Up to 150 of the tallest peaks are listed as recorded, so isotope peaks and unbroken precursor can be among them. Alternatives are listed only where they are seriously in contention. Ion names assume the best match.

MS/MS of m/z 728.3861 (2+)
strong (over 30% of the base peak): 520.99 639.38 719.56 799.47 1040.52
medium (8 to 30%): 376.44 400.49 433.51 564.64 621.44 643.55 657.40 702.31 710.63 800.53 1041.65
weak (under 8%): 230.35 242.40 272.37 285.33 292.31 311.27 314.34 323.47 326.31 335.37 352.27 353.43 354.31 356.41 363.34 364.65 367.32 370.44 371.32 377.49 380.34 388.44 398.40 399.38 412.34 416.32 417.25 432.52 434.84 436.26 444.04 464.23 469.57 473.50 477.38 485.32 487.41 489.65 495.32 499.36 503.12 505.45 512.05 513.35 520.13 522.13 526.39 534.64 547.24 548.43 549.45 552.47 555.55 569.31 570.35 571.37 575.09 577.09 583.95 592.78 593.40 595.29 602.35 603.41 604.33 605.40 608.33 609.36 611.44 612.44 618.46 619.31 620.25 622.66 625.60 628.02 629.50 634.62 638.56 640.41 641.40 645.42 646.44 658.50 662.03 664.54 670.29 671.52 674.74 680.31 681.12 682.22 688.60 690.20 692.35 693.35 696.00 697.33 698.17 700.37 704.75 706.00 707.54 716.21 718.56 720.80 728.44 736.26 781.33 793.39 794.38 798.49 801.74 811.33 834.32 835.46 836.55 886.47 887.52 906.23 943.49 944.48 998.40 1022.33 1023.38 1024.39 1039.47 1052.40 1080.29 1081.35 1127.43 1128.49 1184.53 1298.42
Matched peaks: 376.44: y1; 377.49: y1 M+1; 388.44: a5; 398.40: b5-H2O; 399.38: b5-H2O M+1; 433.51: y2; 444.04: y7(2+); 520.99: y9(2+); 552.47: b7-H2O; 564.64: y10(2+); 570.35: b7; 592.78: y11(2+); 639.38: b8-H2O; 640.41: b8-H2O M+1; 643.55: y12(2+); 645.42: y4; 646.44: y4 M+1; 657.40: b8; 658.50: b8 M+1; 702.31: y5; 719.56: precursor-H2O(2+); 799.47: y6; 800.53: y6 M+1; 886.47: y7; 887.52: y7 M+1; 943.49: y8; 944.48: y8 M+1; 1023.38: b12; 1024.39: b12 M+1; 1040.52: y9; 1041.65: y9 M+1
Candidate: GLTGSPGSPGPDGK(tmt), probability 99%
Modifications: a TMT 6/10/11-plex tag on K14
Elemental formula: C59[13C]4H103N16[15N]O22
Mass error: +0.6 ppm
Measured neutral mass: 1454.758 Da

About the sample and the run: The sample was obtained from Mus musculus. Sample details: strain: C2C12; material: myoblast cells; treatment: APEX-galectin-1 proximity labeling; extract: streptavidin enrichment of biotinylated proteins. Proteins were cut into peptides with trypsin. Recorded with CID fragmentation (instrument: Orbitrap Fusion). Fragment masses are of low resolution, good to about 0.5 m/z.